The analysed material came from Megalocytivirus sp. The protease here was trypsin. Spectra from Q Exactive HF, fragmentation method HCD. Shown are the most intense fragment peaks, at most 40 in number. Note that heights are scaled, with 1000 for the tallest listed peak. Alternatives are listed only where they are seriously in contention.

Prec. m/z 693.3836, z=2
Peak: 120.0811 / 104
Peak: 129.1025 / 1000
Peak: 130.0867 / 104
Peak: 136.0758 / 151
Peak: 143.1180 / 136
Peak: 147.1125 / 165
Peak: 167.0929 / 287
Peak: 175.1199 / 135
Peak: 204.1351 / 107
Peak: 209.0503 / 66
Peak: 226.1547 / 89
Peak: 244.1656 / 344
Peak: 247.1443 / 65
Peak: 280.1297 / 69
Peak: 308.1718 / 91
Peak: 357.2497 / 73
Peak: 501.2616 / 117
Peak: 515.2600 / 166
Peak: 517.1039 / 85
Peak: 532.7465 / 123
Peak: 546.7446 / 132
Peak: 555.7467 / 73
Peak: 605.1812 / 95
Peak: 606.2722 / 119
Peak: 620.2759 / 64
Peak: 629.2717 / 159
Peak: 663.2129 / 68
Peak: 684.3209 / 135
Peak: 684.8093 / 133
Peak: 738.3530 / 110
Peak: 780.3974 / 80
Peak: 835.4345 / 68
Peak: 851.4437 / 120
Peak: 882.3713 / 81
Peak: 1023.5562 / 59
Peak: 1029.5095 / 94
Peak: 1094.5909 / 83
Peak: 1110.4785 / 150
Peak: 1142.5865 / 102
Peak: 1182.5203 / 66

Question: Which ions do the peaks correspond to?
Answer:
147.1125 y1
244.1656 y2
357.2497 y3
1023.5562 y9
1094.5909 y10
835.4345 b8
1029.5095 b9
515.2600 b9^2
1142.5865 b10
129.1025 y1-H2O
130.0867 y1-NH3
226.1547 y2-H2O
136.0758 Imm-Y

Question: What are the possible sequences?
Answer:
  KYASSANLH(+57.02)LPK | 0.90

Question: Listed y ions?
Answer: y1, y2, y3, y9 and y10.

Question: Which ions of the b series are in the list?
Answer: b8, b9 and b10.

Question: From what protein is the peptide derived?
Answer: Alpha-1-antiproteinase (SERPINA1, P34955, Bos taurus), residues 301 to 312.

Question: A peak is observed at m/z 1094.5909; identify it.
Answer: m/z 1094.5909 represents y10, namely the last 10 residues (ASSANLHLPK), charge 1+.